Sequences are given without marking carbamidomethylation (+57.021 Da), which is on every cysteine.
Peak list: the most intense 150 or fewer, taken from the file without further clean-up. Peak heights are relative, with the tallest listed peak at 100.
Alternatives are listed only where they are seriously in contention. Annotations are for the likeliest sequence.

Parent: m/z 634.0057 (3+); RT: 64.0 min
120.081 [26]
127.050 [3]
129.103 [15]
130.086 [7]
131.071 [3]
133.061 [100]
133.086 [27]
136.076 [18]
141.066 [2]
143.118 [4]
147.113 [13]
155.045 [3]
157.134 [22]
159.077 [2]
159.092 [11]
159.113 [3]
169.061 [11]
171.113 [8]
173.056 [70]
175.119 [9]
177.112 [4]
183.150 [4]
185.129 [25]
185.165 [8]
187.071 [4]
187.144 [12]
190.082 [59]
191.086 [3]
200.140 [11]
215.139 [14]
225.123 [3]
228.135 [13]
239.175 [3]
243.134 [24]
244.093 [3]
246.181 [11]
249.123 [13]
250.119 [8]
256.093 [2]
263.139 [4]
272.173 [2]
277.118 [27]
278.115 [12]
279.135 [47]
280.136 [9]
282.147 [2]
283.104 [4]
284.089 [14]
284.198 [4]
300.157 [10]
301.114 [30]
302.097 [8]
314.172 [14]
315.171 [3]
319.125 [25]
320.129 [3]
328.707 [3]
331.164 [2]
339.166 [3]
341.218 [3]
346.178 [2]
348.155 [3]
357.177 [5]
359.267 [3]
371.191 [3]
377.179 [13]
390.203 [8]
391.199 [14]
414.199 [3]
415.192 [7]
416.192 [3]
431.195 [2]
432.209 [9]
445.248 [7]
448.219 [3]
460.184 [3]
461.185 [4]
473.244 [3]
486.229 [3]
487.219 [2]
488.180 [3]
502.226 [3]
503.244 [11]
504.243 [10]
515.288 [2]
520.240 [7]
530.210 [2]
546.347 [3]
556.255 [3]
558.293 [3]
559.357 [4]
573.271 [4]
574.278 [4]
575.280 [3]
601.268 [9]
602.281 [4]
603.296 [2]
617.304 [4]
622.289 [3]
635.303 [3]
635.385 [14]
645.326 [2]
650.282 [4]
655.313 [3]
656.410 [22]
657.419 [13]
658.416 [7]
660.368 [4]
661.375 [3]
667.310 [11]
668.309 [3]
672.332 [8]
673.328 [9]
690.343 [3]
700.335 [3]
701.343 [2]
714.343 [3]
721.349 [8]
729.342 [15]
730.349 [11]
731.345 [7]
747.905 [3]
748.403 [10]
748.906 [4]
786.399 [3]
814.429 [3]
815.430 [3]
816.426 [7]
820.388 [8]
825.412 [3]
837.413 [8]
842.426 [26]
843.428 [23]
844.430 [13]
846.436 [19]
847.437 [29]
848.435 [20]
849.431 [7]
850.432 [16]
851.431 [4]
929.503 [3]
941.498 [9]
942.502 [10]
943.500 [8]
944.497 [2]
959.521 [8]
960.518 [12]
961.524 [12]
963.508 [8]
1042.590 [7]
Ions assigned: 147.113 (y1 +K), 246.181 (y2 +V), 359.267 (y3 +I), 660.368 (y5 +DW), 846.436 (y7 +GE), 959.521 (y8 +L), 200.140 (b2 +AK), 729.342 (b7), 842.426 (b8 +L), 941.498 (b9 +V), 129.103 (y1-18), 130.086 (y1-17), 942.502 (y8-17), 701.343 (a7), 814.429 (a8), 159.092 (imm. W), 661.375 (y5 isotope), 730.349 (b7 isotope), 815.430 (a8 isotope), 843.428 (b8 isotope), 844.430 (b8 2nd isotope), 943.500 (y8-17 isotope), 944.497 (y8-17 2nd isotope)
Shortlist:
  AKDN(deam)ELGLVLGEDWIVK (good)
Modified residues: deamidation on N4
Calculated monoisotopic mass: 1898.9989 Da
Backbone bonds with an ion: 9 of 16
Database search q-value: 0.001
Neutral mass: 1898.995 Da
Order taken from the database: A1-K2, D3-G7, G11-E12, D13-W14

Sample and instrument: The peptides come from proteins digested with trypsin. Run on Q Exactive Plus, fragmented with HCD.